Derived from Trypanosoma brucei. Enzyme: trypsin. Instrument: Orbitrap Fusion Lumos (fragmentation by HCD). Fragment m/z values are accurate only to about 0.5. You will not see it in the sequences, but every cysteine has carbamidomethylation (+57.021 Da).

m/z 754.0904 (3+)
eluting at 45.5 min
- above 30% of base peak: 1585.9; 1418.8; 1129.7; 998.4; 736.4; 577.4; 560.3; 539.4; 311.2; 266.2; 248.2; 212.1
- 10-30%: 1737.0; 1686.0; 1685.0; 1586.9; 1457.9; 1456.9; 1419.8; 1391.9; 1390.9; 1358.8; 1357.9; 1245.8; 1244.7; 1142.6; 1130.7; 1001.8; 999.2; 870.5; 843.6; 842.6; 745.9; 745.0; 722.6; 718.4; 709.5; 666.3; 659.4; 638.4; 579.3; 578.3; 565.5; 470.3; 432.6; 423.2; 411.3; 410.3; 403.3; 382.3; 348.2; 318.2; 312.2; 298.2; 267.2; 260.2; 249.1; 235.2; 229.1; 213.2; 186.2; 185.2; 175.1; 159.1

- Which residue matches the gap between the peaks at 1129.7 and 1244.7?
  It works out to 115.0, which fits aspartate (D) (residue mass 115.0).

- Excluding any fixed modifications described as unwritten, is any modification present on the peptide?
  No.

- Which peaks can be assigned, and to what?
  260.2 y2 +IK, 423.2 y3 +Y, 212.1 y3 2+, 577.4 y5 +PG, 1129.7 y10, 565.5 y10 2+, 1244.7 y11 +D, 1357.9 y12 +I, 1456.9 y13 +V, 1585.9 y14 +E, 1685.0 y15 +V, 998.4 y18 2+ +PNV, 266.2 b2 +HK, 842.6 b15 2+, 560.3 y5-NH3, 659.4 y6-NH3, 248.2 b2-H2O, 578.3 y5 M+1, 1130.7 y10 M+1, 1245.8 y11 M+1, 1358.8 y12 M+1, 1457.9 y13 M+1, 1586.9 y14 M+1, 1686.0 y15 M+1

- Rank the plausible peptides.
  1. HKPNVVEVIDERPAVPGYIK - confident, 99%

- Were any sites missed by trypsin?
  It has none.